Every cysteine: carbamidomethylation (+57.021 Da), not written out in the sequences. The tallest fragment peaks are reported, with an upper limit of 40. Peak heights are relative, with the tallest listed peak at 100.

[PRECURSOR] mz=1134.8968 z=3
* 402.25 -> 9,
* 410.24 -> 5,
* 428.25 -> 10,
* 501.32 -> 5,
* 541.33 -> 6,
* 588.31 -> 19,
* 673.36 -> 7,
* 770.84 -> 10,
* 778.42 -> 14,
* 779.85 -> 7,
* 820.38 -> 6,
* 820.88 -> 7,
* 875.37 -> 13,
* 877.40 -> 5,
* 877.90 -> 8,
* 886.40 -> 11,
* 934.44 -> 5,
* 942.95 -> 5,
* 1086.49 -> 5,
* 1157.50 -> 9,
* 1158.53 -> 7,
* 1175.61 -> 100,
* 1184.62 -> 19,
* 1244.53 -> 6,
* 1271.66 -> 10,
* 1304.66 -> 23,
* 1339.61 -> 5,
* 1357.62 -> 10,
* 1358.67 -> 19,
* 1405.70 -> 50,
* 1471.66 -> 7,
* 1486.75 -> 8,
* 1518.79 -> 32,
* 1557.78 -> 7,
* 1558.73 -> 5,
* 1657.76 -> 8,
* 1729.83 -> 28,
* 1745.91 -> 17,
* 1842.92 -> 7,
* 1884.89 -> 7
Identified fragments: 402.25 y(3)+, 501.32 y(4)+, 778.42 y(6)+, 1175.61 y(10)+, 588.31 y(10)++, 1304.66 y(11)+, 1405.70 y(12)+, 1518.79 y(13)+, 1745.91 y(16)+, 875.37 b(8)+, 1157.50 b(11)+, 1244.53 b(12)+, 1357.62 b(13)+, 1471.66 b(14)+, 779.85 b(15)++, 1657.76 b(16)+, 886.40 b(18)++, 1884.89 b(19)+, 942.95 b(19)++, 1339.61 b(13)-H2O+, 770.84 b(15)-H2O++, 820.38 b(16)-H2O++, 820.88 b(16)-NH3++, 877.40 b(18)-H2O++, 877.90 b(18)-NH3++, 934.44 b(19)-NH3++
Proposed peptide: AAEYMTHAPNASINSVGGIITEPNSVNYVNLR [firm, 99%]
Mods: none
Share of listed intensity explained: 73%
Further peaks fit a co-eluting peptide: AGSVLIGDAQSSPTEALAQDIAR (2+), giving 428.25 b(5)+, 541.33 b(6)+, 673.36 y(6)+, 1184.62 y(11)+, 1271.66 y(12)+, 1486.75 y(14)+, 1557.78 y(15)+, 1729.83 y(17)+, 1842.92 y(18)+

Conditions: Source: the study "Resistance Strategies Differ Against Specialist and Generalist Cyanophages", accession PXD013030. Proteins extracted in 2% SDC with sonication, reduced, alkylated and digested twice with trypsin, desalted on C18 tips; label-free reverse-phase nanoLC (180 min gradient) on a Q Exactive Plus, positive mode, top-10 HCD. Cleaved with trypsin. How were the ions fragmented? By HCD.